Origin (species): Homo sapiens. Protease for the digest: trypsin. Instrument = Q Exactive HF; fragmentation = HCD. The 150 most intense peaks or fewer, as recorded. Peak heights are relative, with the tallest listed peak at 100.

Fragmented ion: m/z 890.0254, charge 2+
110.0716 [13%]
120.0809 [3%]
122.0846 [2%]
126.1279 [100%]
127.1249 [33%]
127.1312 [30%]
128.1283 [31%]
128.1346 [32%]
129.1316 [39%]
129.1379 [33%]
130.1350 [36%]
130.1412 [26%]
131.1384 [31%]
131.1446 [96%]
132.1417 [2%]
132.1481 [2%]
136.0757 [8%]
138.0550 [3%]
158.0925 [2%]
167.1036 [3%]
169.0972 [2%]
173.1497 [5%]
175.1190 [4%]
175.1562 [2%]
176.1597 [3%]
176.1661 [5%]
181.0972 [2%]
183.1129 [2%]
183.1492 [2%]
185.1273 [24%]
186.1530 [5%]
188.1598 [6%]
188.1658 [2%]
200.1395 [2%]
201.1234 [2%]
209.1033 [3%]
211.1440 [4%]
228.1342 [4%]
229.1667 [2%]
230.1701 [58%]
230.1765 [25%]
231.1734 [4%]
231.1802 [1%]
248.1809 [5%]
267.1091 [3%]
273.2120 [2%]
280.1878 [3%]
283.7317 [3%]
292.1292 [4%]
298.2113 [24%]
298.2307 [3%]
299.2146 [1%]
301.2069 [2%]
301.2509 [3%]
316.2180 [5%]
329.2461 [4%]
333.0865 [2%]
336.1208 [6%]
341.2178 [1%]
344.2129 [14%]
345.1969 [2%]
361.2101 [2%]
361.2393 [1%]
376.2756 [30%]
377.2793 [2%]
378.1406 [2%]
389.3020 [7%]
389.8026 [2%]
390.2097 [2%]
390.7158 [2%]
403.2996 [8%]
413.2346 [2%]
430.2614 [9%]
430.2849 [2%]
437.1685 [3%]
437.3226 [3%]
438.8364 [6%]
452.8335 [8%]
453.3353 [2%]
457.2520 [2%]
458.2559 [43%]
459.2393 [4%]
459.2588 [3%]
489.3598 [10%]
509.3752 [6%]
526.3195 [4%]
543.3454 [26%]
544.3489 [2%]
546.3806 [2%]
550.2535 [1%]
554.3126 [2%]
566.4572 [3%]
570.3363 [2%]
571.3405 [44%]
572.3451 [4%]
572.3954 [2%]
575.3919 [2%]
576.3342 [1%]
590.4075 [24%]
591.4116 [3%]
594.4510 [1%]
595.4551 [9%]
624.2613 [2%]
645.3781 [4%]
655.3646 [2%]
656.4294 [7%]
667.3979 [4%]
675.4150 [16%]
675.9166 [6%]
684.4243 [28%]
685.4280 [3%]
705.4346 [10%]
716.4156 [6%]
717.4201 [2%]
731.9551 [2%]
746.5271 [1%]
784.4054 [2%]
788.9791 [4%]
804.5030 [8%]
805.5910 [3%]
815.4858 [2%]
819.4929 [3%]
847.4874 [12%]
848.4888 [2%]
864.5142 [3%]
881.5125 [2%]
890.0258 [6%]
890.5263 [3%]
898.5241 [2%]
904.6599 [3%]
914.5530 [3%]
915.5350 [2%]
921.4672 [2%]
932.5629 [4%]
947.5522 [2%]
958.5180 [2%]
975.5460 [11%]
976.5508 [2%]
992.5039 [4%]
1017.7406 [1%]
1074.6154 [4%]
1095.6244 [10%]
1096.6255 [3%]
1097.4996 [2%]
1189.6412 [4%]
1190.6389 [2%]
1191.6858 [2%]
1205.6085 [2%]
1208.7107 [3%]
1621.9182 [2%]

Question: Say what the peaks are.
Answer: y1 +K[+229.1629] at 376.2756, y2 +L at 489.3598, y3 +T at 590.4075, y4 +D at 705.4346, y5 +V at 804.5030, y6 +Q at 932.5629, y7 +Y at 1095.6244, y8 +I at 1208.7107, b1 +[+229.1629]-N at 344.2129, b2 +N at 458.2559, b3 +L at 571.3405, b4 +I at 684.4243, b5 +Y at 847.4874, b6 +Q at 975.5460, b7 +V at 1074.6154, b8 +D at 1189.6412, y3-H2O at 572.3954, y6-H2O at 914.5530, y6-NH3 at 915.5350, y8-NH3 at 1191.6858, b3-NH3 at 554.3126, b4-NH3 at 667.3979, b6-NH3 at 958.5180, a1 at 316.2180, a2 at 430.2614, a3 at 543.3454, a4 at 656.4294, a5 at 819.4929, a6 at 947.5522, p-NH3^2 at 881.5125, p^2 at 890.0258, NL-CO internal at 200.1395, NL internal at 228.1342, YQ internal at 292.1292, NLI internal at 341.2178, imm(Y) at 136.0757, whole tag at 230.1701, reporter at 126.1279, reporter at 127.1249, reporter at 127.1312, reporter at 128.1283, reporter at 128.1346, reporter at 129.1316, reporter at 129.1379, reporter at 130.1350, reporter at 130.1412, reporter at 131.1384, reporter at 131.1446, reporter isotope at 132.1417, reporter isotope at 132.1481, whole tag isotope at 231.1734, y1 isotope at 377.2793, b2 isotope at 459.2588, a3 isotope at 544.3489, b3 isotope at 572.3451, y3 isotope at 591.4116, b4 isotope at 685.4280, b5 isotope at 848.4888, p^2 isotope at 890.5263, b6 isotope at 976.5508, y7 isotope at 1096.6255, b8 isotope at 1190.6389

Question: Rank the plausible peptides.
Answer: [+229.1629]-NNLIYQVDTLK[+229.1629]
Confidence: 0.99